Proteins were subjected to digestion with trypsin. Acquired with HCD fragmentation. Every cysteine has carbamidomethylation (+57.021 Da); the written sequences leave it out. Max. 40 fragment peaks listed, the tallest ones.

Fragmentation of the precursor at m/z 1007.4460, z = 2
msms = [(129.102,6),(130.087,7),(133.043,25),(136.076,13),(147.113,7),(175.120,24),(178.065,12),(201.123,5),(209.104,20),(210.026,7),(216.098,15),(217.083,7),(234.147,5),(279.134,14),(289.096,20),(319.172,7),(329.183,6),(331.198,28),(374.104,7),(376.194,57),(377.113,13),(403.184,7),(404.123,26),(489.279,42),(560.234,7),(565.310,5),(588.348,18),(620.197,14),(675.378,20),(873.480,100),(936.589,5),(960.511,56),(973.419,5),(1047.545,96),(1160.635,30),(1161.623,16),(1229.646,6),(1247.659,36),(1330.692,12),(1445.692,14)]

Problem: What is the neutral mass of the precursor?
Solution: Taking the proton mass 1.00728 off the m/z and then multiplying by 2 gives 2012.877 Da.

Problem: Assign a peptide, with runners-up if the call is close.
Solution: SECQDM(ox)SLSSPTSVLGGSR
P(correct): 99%

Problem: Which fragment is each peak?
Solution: 873.480 y9 | 1047.545 y11 | 376.194 y4 | 960.511 y10 | 489.279 y5 | 1247.659 y13 | 1160.635 y12 | 404.123 CQD internal | 133.043 imm(C(cam)) | 175.120 y1 | 675.378 y7 | 289.096 CQ internal | 588.348 y6 | 620.197 b5 | 377.113 b3 | 1330.692 y14-CH4SO | 319.172 y3 | 217.083 b2 | 1229.646 y13-H2O | 201.123 SL internal

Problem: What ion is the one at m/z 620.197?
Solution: m/z: 620.197 | Ion: b5 | Description: the first 5 residues (SECQD), charge 1+

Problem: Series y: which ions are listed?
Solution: y1, y3, y4, y5, y6, y7, y9, y10, y11, y12 and y13.